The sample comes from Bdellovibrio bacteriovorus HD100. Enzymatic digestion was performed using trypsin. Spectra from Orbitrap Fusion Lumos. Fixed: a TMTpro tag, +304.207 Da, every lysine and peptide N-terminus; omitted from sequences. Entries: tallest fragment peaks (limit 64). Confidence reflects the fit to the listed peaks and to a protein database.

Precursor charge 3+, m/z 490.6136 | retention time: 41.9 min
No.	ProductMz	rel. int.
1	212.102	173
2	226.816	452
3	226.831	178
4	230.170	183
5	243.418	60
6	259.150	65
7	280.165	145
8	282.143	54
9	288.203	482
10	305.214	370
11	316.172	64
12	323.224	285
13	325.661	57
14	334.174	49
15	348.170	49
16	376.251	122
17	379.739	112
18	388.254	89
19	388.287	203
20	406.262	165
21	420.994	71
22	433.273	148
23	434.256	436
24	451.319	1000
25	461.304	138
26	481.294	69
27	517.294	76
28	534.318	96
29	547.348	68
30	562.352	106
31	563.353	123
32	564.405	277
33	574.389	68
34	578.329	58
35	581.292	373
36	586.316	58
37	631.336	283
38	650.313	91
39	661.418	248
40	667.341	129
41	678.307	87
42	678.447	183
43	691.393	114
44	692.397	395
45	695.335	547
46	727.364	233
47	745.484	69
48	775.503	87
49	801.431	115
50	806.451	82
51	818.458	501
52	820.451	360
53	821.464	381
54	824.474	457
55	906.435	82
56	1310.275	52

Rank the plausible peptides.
{"EM[+15.9949]NPNIK": "99%"}

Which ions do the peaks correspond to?
y1 at 451.319; y2 at 564.405; y3 at 678.447; y4 at 775.503; y4++ at 388.254; b1 at 434.256; b2 at 581.292; b3 at 695.335; b5 at 906.435; y3-NH3 at 661.418; y4-NH3++ at 379.739; b2-CH4SO at 517.294; b3-CH4SO at 631.336; b3-NH3 at 678.307; a1 at 406.262; a3 at 667.341; cleaved tag at 305.214

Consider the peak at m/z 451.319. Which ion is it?
Peak m/z 451.319 -> y1: the last residue (K), charge 1+.

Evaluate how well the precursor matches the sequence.
That is an error of -1.0 ppm, since the calculated m/z is 490.6141.

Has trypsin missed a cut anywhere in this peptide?
No site was missed.